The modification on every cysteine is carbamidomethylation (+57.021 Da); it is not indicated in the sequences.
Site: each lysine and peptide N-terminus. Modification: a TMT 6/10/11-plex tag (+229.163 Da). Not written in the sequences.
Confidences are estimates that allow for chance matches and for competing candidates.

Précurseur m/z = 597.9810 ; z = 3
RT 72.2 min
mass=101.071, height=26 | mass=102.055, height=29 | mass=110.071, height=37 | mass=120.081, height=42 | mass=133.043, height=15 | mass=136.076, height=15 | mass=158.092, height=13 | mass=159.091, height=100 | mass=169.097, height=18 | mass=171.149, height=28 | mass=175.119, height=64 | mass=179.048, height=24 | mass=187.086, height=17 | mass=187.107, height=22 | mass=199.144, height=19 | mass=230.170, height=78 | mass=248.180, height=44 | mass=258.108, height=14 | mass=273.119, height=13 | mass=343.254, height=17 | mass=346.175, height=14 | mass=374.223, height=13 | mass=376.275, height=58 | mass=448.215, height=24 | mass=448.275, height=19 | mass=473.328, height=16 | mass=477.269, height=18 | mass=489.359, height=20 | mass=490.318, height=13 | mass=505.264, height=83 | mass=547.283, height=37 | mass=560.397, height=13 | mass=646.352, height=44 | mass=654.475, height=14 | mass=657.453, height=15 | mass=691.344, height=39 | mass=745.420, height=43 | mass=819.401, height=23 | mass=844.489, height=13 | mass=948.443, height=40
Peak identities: 101.071 Imm-Q; 102.055 Imm-E; 158.092 y_1-NH3; 159.091 Imm-W; 169.097 internal-VS-H2O; 171.149 internal-VV-CO; 175.119 y_1; 187.107 internal-VS; 199.144 internal-VV; 230.170 whole tag; 258.108 internal-QE; 273.119 y_2-NH3; 374.223 b_2; 448.215 y_4; 477.269 a_3; 505.264 b_3; 547.283 y_5; 646.352 y_6; 691.344 b_4; 745.420 y_7; 819.401 b_5; 844.489 y_8; 948.443 b_6
Peptide call: SGMWQEVVVVSADR [firm]
Elemental formula: C75[13C]4H127N20[15N]O24S
Matched intensity: 67%
Bond coverage: 10 of 13
Source protein: Vesicle amine transport 1 (VAT1, I3KHF1)
Observed mass: 1790.921 Da
Residues whose order the peaks leave open: S1-G2, S11-D13

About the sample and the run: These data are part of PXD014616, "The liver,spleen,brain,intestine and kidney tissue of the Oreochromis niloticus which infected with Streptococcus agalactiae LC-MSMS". Material from Oreochromis niloticus niloticus was analysed. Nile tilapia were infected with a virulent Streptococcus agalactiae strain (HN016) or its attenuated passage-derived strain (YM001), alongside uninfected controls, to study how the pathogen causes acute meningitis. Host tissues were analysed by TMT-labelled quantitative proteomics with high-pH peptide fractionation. Sample details: fraction: 10. Proteins were cut into peptides with trypsin. Mass spectrometer Q Exactive, fragmentation HCD.